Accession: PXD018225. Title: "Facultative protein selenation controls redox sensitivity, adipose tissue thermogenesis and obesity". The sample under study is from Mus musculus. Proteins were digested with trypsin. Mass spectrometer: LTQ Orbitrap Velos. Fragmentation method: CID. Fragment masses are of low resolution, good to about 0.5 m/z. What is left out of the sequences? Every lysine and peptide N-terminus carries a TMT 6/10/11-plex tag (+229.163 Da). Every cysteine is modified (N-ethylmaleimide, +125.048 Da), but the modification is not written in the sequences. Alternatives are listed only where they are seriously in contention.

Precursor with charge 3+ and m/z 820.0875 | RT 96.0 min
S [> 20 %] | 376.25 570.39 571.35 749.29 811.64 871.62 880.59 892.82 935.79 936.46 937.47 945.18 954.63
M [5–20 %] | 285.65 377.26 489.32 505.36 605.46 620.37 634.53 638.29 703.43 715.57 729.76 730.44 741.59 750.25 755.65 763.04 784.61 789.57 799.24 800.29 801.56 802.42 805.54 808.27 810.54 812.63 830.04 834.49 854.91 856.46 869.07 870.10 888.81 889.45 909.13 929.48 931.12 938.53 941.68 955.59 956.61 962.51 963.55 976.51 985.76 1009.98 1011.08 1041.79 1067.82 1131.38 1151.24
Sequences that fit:
1. FCCEPAGGLTSLTEPPK (confidence 90%)
PTMs: only the fixed ones | Chemical formula: C104[13C]8H174N22[15N]2O33S2 | Intensity explained: 31% | Bonds covered: 7 of 16 | From protein: NADH dehydrogenase [ubiquinone] flavoprotein 2, mitochondrial (Ndufv2, Q9D6J6) | Observed mass: 2457.241 Da | Residues whose order the peaks leave open: F1-C2, C3-E4, P5-T10, S11-L12
Fragment annotation: 376.25 = y1+, 570.39 = y3+, 749.29 = y13++, 605.46 = b2+, 962.51 = b4+, 729.76 = b10++, 830.04 = b12++, 880.59 = b13++, 945.18 = b14++, 871.62 = b13-H2O++, 935.79 = b14-H2O++, 571.35 = y3+ 13C